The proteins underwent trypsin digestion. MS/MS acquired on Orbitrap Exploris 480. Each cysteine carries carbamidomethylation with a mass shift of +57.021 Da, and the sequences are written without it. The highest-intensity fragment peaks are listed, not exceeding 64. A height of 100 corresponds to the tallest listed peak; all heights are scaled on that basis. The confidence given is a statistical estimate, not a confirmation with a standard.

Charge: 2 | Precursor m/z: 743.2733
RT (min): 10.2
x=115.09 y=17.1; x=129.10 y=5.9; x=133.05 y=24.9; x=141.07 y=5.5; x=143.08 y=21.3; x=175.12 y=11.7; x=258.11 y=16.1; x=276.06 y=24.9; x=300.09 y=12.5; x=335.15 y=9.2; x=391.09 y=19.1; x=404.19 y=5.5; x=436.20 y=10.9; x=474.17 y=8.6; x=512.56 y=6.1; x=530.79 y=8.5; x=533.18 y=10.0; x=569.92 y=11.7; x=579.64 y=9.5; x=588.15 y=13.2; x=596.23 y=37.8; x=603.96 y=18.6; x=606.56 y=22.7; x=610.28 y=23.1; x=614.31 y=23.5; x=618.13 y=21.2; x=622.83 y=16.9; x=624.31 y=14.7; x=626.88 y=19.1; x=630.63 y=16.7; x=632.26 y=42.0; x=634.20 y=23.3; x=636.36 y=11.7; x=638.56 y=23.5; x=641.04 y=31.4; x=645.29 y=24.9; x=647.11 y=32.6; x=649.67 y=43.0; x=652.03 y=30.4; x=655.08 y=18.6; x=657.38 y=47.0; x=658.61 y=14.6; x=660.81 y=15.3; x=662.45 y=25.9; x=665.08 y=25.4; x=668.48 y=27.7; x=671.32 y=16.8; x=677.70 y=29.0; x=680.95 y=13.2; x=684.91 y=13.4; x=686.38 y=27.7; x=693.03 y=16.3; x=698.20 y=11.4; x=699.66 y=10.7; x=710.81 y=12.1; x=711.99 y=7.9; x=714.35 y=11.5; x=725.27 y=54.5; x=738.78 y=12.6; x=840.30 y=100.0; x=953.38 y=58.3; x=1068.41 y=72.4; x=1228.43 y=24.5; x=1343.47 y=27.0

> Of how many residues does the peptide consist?
12 amino acid residues.

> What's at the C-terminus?
Arginine (R).

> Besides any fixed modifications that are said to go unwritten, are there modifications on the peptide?
No, none.

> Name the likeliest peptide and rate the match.
* AADCDLDECTCR	high

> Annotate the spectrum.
{"y_1": 175.12, "y_2": 335.15, "y_3": 436.20, "y_4": 596.23, "y_5": 725.27, "y_6": 840.30, "y_7": 953.38, "y_8": 1068.41, "y_10": 1343.47, "b_2": 143.08, "b_3": 258.11, "a_2": 115.09, "internal DCD": 391.09}

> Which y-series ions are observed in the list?
y1, y2, y3, y4, y5, y6, y7, y8 and y10.